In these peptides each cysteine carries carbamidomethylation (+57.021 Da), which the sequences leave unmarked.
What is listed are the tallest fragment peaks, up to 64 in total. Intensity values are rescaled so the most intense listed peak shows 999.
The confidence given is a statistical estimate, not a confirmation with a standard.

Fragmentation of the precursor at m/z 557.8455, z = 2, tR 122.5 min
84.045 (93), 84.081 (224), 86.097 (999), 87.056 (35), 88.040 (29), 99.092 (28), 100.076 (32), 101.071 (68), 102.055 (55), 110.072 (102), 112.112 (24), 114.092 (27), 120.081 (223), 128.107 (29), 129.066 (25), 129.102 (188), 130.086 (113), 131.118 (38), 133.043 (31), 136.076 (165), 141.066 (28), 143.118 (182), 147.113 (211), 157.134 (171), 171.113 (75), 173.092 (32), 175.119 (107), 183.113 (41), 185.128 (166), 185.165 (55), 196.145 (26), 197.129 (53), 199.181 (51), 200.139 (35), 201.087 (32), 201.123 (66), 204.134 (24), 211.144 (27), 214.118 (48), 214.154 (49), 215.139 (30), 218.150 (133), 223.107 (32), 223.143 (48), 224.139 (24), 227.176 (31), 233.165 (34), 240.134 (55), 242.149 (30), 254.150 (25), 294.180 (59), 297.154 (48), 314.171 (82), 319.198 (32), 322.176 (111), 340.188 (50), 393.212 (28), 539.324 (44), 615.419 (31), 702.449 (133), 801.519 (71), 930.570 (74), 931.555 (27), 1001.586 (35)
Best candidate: LAEVSTILLR (99%)
Mods: none
Formula: C50H91N13O15
Calculated monoisotopic mass: 1113.6758 Da
Precursor mass error: +0.6 ppm
Matched intensity: 38%
Bonds covered: 5 of 9
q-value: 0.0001
Protein's organism: Taeniopygia guttata
Observed mass: 1113.676 Da
Order not shown by the fragments: L1-A2, T6-L9
What each peak is: 84.045 immonium E-H2O; 86.097 immonium L/I; 102.055 immonium E; 157.134 a(2); 175.119 y(1); 185.128 b(2); 314.171 b(3); 615.419 y(5); 702.449 y(6); 801.519 y(7); 930.570 y(8)

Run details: The sample was sourced from Taeniopygia guttata. Conditions of this sample: run type: fraction series; extract: RIPA buffer protein extract, SDS-PAGE in-gel tryptic digest. Protease for the digest: trypsin. How were the spectra acquired? On Q Exactive, using HCD.